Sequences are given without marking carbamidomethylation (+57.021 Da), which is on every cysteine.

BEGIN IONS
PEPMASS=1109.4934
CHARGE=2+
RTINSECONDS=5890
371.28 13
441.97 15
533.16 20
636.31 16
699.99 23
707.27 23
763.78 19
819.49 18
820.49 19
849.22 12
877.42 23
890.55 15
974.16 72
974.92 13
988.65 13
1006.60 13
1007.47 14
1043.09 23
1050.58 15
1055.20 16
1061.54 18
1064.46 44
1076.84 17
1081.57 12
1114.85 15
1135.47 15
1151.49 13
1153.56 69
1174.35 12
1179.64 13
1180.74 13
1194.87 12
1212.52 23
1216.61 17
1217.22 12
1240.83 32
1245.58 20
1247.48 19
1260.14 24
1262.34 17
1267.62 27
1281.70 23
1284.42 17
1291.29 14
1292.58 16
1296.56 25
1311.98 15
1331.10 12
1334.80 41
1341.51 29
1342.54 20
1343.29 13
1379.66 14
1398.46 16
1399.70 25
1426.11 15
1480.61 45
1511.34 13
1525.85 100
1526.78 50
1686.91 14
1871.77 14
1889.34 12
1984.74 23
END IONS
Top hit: (fo)-CLCACPFKFEGIACEISK
Assignment confidence: 0.90
Runners-up: nothing close
Mods: formylation on the N-terminus
Monoisotopic mass: 2216.9727 Da
Explained intensity: 37%
Cleavages seen: 11 of 17
Fragment matches: {"636.31": "y5", "707.27": "y6", "820.49": "y7", "877.42": "y8", "1153.56": "y10", "1281.70": "y11", "1525.85": "y13", "533.16": "b4", "1212.52": "b9", "1341.51": "b10", "1398.46": "b11", "699.99": "b11(2+)", "1871.77": "b15", "1984.74": "b16", "1135.47": "y10-H2O", "1006.60": "y9 or y17-H2O(2+)", "1342.54": "b10 13C", "1526.78": "y13 13C"}

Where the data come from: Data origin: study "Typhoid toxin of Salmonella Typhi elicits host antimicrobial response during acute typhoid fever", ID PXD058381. Sample species: Homo sapiens. Sample conditions: material: blood plasma, immunodepleted of 14 abundant proteins. The protease here was trypsin. For these measurements the instrument was LTQ Orbitrap Elite and fragmentation was done by CID. Expect fragment mass errors of up to 0.5 m/z.